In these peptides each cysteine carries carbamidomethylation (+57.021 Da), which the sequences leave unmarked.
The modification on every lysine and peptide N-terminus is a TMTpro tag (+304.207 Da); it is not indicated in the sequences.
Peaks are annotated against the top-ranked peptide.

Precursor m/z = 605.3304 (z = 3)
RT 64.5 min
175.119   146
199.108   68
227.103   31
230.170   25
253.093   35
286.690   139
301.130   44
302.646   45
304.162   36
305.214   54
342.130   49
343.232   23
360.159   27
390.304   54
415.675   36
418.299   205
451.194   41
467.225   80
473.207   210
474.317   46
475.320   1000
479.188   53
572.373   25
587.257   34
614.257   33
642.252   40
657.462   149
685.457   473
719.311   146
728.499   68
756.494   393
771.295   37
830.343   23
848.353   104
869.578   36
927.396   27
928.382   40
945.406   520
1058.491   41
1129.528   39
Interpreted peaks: 175.119 y1, 304.162 y2, 467.225 y3, 302.646 y4 2+, 719.311 y5, 360.159 y5 2+, 848.353 y6, 945.406 y7, 473.207 y7 2+, 1058.491 y8, 1129.528 y9, 418.299 b1, 475.320 b2, 572.373 b3, 685.457 b4, 756.494 b5, 869.578 b6, 587.257 y4-NH3, 830.343 y6-H2O, 415.675 y6-H2O 2+, 927.396 y7-H2O, 928.382 y7-NH3, 390.304 a1, 657.462 a4, 728.499 a5, 199.108 int. PE-CO, 227.103 int. PE, 253.093 int. DH, 301.130 int. HY, 342.130 int. PED, 479.188 int. PEDH, 642.252 int. PEDHY, 771.295 int. PEDHYE, 305.214 tag ion
Putative IDs:
- LGPLALPEDHYER [confident, 99%]
Modifications: only the fixed ones
Explained intensity: 93%
Backbone bonds with an ion: 12 of 12
Protein match: Protocadherin 1 (Pcdh1, A0A8I5XVV3)
Residues: 1072-1084
Species: Rattus norvegicus
Stretches of unproven order: none

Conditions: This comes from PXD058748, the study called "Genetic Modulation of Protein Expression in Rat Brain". Sampled organism(s): Rattus norvegicus. Sample conditions: material: whole brain. Enzymatic digestion was performed using trypsin. Spectra were recorded on Orbitrap Fusion using HCD fragmentation.